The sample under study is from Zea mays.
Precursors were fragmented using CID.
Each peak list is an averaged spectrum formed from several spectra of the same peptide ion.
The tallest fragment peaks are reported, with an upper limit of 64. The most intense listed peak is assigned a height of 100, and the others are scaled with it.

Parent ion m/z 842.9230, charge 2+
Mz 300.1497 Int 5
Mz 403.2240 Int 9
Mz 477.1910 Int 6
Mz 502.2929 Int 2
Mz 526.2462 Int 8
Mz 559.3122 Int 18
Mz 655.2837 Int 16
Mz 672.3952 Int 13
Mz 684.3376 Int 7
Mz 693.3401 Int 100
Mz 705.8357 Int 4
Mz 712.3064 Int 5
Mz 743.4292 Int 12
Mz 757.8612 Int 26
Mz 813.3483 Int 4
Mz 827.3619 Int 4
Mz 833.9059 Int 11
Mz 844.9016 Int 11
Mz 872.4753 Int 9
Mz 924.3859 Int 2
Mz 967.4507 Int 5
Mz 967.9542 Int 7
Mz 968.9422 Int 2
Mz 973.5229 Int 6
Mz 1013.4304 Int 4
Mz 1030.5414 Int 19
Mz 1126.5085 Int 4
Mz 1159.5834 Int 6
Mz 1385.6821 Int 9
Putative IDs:
1. VAEPEEGTEALGVLDR, 0.99
Formula: C71H117N19O28; Theoretical neutral mass: 1683.8315 Da; Intensity explained: 88%; Stretches of unproven order: V1-A2, P4-E5, L14-R16
Ion assignments: 300.1497 [b_3], 403.2240 [y_3], 502.2929 [y_4], 526.2462 [b_5], 559.3122 [y_5], 655.2837 [b_6], 672.3952 [y_6], 684.3376 [y_13-H2O^2], 693.3401 [y_13^2], 712.3064 [b_7], 743.4292 [y_7], 757.8612 [y_14^2], 813.3483 [b_8], 833.9059 [precursor-H2O^2], 872.4753 [y_8], 924.3859 [b_9-H2O], 973.5229 [y_9], 1013.4304 [b_10], 1030.5414 [y_10], 1126.5085 [b_11], 1159.5834 [y_11], 1385.6821 [y_13]